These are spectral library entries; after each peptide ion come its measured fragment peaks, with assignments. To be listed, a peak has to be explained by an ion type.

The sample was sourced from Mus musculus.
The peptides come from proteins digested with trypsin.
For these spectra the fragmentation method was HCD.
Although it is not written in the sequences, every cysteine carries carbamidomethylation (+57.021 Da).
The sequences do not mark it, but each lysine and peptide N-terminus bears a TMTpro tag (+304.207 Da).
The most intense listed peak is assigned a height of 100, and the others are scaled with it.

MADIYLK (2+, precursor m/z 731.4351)
136.076	11 imm. Y
305.214	26 tag ion
408.260	13 a1
436.255	41 b1
451.320	76 y1
507.292	21 b2
564.404	40 y2
622.319	100 b3
707.409	7 a4
722.436	5 parent-18^2
727.466	64 y3
735.403	56 b4
840.551	49 y4
870.473	6 a5
898.466	62 b5
955.577	18 y5
983.556	7 a6
1011.551	49 b6
1026.614	30 y6
Estimated confidence: near certain, 99%

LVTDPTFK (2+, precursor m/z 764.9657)
305.214	8 tag ion
390.304	8 a1
418.299	30 b1
451.320	17 y1
489.372	2 a2
517.367	17 b2
598.389	11 y2
618.415	8 b3
699.436	5 y3
715.431	2 b4-18
733.442	80 b4
755.962	4 parent-18^2
778.478	3 y4-18
796.489	100 y4
911.517	9 y5
913.534	1 b6-18
931.541	6 b6
1012.563	16 y6
1050.617	2 a7
1060.594	2 b7-18
1078.610	5 b7
1111.632	15 y7
Estimated confidence: very likely, 90%